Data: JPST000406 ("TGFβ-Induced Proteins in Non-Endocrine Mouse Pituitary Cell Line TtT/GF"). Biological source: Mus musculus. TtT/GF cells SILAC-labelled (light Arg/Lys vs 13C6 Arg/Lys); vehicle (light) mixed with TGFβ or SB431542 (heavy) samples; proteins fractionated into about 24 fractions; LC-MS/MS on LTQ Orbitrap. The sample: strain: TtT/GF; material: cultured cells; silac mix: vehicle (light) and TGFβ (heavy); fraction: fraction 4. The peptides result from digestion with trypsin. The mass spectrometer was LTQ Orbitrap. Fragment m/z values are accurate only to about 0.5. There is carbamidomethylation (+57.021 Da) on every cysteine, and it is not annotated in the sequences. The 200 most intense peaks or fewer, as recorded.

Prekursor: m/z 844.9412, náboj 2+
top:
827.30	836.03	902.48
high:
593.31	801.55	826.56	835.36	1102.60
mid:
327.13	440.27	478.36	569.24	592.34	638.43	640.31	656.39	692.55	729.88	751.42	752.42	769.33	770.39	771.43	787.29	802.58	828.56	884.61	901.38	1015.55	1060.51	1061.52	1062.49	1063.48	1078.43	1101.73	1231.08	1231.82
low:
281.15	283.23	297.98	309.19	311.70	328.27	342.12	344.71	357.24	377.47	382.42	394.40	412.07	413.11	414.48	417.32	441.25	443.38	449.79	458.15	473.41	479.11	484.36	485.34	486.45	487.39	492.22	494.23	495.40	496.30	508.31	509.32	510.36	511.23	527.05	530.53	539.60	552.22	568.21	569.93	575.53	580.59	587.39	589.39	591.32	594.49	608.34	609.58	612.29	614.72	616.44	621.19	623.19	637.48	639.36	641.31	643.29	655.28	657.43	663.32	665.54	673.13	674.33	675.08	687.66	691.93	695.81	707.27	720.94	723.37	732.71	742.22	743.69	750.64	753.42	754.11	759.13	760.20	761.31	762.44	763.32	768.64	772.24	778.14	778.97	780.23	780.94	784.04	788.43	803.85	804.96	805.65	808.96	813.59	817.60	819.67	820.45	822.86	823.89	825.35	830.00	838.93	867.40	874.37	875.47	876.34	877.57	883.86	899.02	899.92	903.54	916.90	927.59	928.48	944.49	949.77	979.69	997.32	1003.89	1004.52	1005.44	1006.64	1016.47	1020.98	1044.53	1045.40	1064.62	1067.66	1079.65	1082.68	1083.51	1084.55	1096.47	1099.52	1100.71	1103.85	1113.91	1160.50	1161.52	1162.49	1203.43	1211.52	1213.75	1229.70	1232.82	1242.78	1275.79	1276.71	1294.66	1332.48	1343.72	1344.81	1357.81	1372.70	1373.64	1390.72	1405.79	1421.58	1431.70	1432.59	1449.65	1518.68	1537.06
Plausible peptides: {"ETNLESLPLVDTHSK(+6)": "confident"}
PTMs: a heavy SILAC label on K15
Calculated mass: 1687.8724 Da
Error: -2.7 ppm
Bonds covered: 8 of 14
Measured neutral mass: 1687.868 Da
Peak identities:
| m/z | ion |
|---|---|
| 327.13 | b(3)-H2O |
| 440.27 | b(4)-H2O |
| 458.15 | b(4) |
| 478.36 | y(4) |
| 569.24 | b(5)-H2O |
| 587.39 | b(5) |
| 593.31 | y(5) |
| 594.49 | y(5) 13C |
| 656.39 | b(6)-H2O |
| 657.43 | b(6)-H2O 13C |
| 729.88 | y(13)++ |
| 769.33 | b(7)-H2O |
| 787.29 | b(7) |
| 836.03 | precursor-H2O++ |
| 884.61 | b(8) or y(8)-H2O |
| 902.48 | y(8) |
| 903.54 | y(8) 13C |
| 1015.55 | y(9) |
| 1016.47 | y(9) 13C |
| 1096.47 | b(10) |
| 1102.60 | y(10) |
| 1231.82 | y(11) |
| 1232.82 | y(11) 13C |
| 1344.81 | y(12) |